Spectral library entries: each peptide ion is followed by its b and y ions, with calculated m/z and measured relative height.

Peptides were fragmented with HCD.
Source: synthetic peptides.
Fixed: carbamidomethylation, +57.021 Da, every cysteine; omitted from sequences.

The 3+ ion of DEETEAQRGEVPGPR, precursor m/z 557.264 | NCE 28
175.119   1 = y1+
213.627   6 = y4++
245.077   30 = b2+
263.161   1 = y5++
272.172   1 = y2+
329.193   1 = y3+
374.119   7 = b3+
426.246   20 = y4+
434.243   4 = y8++
475.167   2 = b4+
498.273   5 = y9++
525.314   4 = y5+
533.791   22 = y10++
573.239   1 = b10++
598.313   26 = y11++
648.836   73 = y12++
711.378   2 = y7+
713.358   100 = y13++
777.879   1 = y14++
1145.471   2 = b10+
1244.539   1 = b11+

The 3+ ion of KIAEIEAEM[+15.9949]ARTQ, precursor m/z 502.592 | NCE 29
147.076   18 = y1+
221.637   1 = b4++
238.135   1 = y4++
242.186   6 = b2+
248.124   22 = y2+
278.179   1 = b5++
311.652   27 = y5++
313.223   7 = b3+
342.700   12 = b6++
376.174   13 = y6++
378.219   6 = b7++
404.225   32 = y3+
411.692   16 = y7++
442.266   34 = b4+
442.740   3 = b8++
475.262   100 = y4+
516.258   2 = b9++
532.756   1 = y9++
555.350   50 = b5+
622.298   66 = y5+
629.827   8 = b11++
680.350   4 = b12++
684.393   40 = b6+
751.340   22 = y6+
755.430   26 = b7+
822.377   17 = y7+
884.472   11 = b8+
951.420   3 = y8+
1031.508   1 = b9+

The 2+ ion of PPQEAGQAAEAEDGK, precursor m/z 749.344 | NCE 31
147.113   16 = y1+
195.113   7 = b2+
204.134   58 = y2+
319.161   35 = y3+
323.171   11 = b3+
448.204   15 = y4+
452.214   18 = b4+
519.241   29 = y5+
523.251   14 = b5+
648.284   17 = y6+
700.818   100 = y14++
708.331   20 = b7+
719.321   13 = y7+
779.368   11 = b8+
790.358   22 = y8+
850.405   11 = b9+
975.438   23 = y10+
979.448   25 = b10+
1046.475   20 = y11+
1050.485   10 = b11+
1175.517   20 = y12+
1179.528   17 = b12+
1294.555   40 = b13+
1400.629   8 = y14+

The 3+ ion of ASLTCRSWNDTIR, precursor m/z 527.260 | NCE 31
159.076   12 = b2+
175.119   12 = y1+
288.203   2 = y2+
373.208   1 = b4+
389.251   13 = y3+
402.704   1 = y6++
504.278   6 = y4+
596.264   2 = b10++
604.285   31 = y9++
618.321   9 = y5+
646.788   4 = b11++
654.809   100 = y10++
711.351   58 = y11++
754.867   33 = y12++
776.372   1 = b7+
804.400   3 = y6+
891.432   4 = y7+

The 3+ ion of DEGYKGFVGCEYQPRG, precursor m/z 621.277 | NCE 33
165.100   1 = y3++
232.140   5 = y2+
245.077   42 = b2+
302.098   19 = b3+
310.661   4 = y5++
329.193   97 = y3+
455.198   9 = y7++
457.252   48 = y4+
465.162   7 = b4+
620.315   100 = y5+
650.278   9 = b6+
699.335   13 = y12++
749.358   64 = y6+
797.346   31 = b7+
809.378   15 = y14++
896.415   12 = b8+
909.388   17 = y7+
953.436   8 = b9+
966.410   43 = y8+
1065.478   7 = y9+
1113.467   2 = b10+
1212.547   3 = y10+
1242.510   5 = b11+
1269.568   9 = y11+

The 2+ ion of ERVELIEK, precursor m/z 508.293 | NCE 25
147.113   66 = y1+
276.155   47 = y2+
286.151   3 = b2+
370.719   4 = b6++
385.219   2 = b3+
389.239   9 = y3+
435.240   4 = b7++
443.771   41 = y7++
502.324   10 = y4+
514.262   16 = b4+
627.346   36 = b5+
730.435   6 = y6+
740.430   100 = b6+
869.473   100 = b7+

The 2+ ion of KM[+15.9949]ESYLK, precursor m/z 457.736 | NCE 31
147.113   100 = y1+
260.197   31 = y2+
276.138   7 = b2+
393.689   2 = y6++
405.180   5 = b3+
423.260   5 = y3+
492.212   10 = b4+
510.292   19 = y4+
639.335   31 = y5+
655.276   33 = b5+
768.360   16 = b6+
786.370   45 = y6+

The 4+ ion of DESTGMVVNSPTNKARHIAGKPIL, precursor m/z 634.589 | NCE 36
132.102   6 = y1+
245.077   100 = b2+
245.186   7 = y2+
332.109   13 = b3+
342.239   51 = y3+
424.771   1 = y8++
433.157   1 = b4+
470.334   4 = y4+
490.178   1 = b5+
502.822   1 = y9++
505.975   7 = y14+++
527.355   5 = y5+
534.986   6 = y15+++
538.340   3 = y10++
573.000   9 = y16+++
598.392   7 = y6+
602.388   1 = y11++
606.023   19 = y17+++
639.046   15 = y18+++
659.409   4 = y12++
682.726   7 = y19+++
701.733   12 = y20+++
709.933   3 = y13++
711.476   1 = y7+
735.416   6 = y21+++
758.460   25 = y14++
764.427   8 = y22+++
801.976   18 = y15++
848.535   1 = y8+
858.997   32 = y16++
908.531   25 = y17++
958.065   13 = y18++
1023.586   2 = y19++
1052.096   5 = y20++
1075.673   2 = y10+

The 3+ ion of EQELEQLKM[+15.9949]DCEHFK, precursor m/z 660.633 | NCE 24
147.113   7 = y1+
258.108   12 = b2+
294.181   5 = y2+
387.151   2 = b3+
491.691   3 = y7++
555.739   19 = y8++
560.283   2 = y4+
612.281   29 = y9++
676.310   37 = y10++
720.313   2 = y5+
740.832   87 = y11++
797.374   62 = y12++
835.340   9 = y6+
843.859   3 = b13++
861.895   100 = y13++
982.376   3 = y7+

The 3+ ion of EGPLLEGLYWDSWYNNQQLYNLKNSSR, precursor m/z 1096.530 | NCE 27
175.119   31 = y1+
187.071   17 = b2+
262.151   10 = y2+
284.124   57 = b3+
349.183   34 = y3+
397.208   60 = b4+
409.728   6 = y7++
463.226   83 = y4+
491.259   15 = y8++
510.292   100 = b5+
547.801   13 = y9++
591.321   51 = y5+
611.831   7 = y10++
639.335   52 = b6+
675.860   7 = y11++
696.356   25 = b7+
704.405   27 = y6+
732.881   10 = y12++
789.903   33 = y13++
809.440   30 = b8+
818.448   49 = y7+
871.434   33 = y14++
964.474   21 = y15++
972.504   24 = b9+
981.511   52 = y8+
1007.990   53 = y16++
1065.504   53 = y17++
1094.595   34 = y9+
1158.543   66 = y18++
1158.583   66 = b10+
1222.654   21 = y10+
1240.075   81 = y19++
1273.610   6 = b11+
1296.617   21 = y20++
1325.128   80 = y21++
1350.712   13 = y11+
1389.649   77 = y22++
1446.191   24 = y23++
1464.755   12 = y12+
1578.798   13 = y13+
1579.770   17 = y26++
1741.862   8 = y14+

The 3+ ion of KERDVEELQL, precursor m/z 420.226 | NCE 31
132.102   76 = y1+
260.160   4 = y2+
265.140   8 = b4++
314.674   4 = b5++
379.196   23 = b6++
443.717   83 = b7++
500.259   31 = b8++
529.273   13 = b4+
628.341   12 = b5+
757.384   34 = b6+
886.427   100 = b7+
999.511   17 = b8+

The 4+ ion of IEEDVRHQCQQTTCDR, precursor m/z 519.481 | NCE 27
175.119   16 = y1+
243.134   41 = b2+
290.146   9 = y2+
432.531   6 = b10+++
450.177   41 = y3+
475.218   11 = b11+++
487.203   10 = b4+
508.900   5 = b12+++
530.240   30 = y12+++
551.224   63 = y4+
584.264   12 = b9++
611.597   54 = y14+++
648.294   28 = b10++
652.272   62 = y5+
654.611   100 = y15+++
667.272   6 = y10++
712.323   28 = b11++
762.847   7 = b12++
780.331   9 = y6+

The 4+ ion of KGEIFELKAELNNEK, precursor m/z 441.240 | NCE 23
147.113   5 = y1+
186.124   2 = b2+
195.603   1 = y3++
252.624   1 = y4++
276.155   2 = y2+
288.163   3 = b5++
309.166   2 = y5++
315.166   10 = b3+
352.684   2 = b6++
353.533   1 = y9+++
382.545   1 = b10+++
390.198   13 = y3+
420.240   1 = b11+++
428.250   100 = b4+
445.570   16 = y11+++
473.254   14 = y8++
496.268   1 = b13+++
504.241   20 = y4+
508.792   2 = b9++
529.796   44 = y9++
539.282   1 = b14+++
545.286   1 = y14+++
573.314   23 = b10++
575.319   20 = b5+
594.317   65 = y10++
617.325   4 = y5+
629.856   5 = b11++
667.851   17 = y11++
686.877   1 = b12++
704.361   5 = b6+
746.368   3 = y6+
817.405   11 = y7+
817.425   11 = y14++
945.500   2 = y8+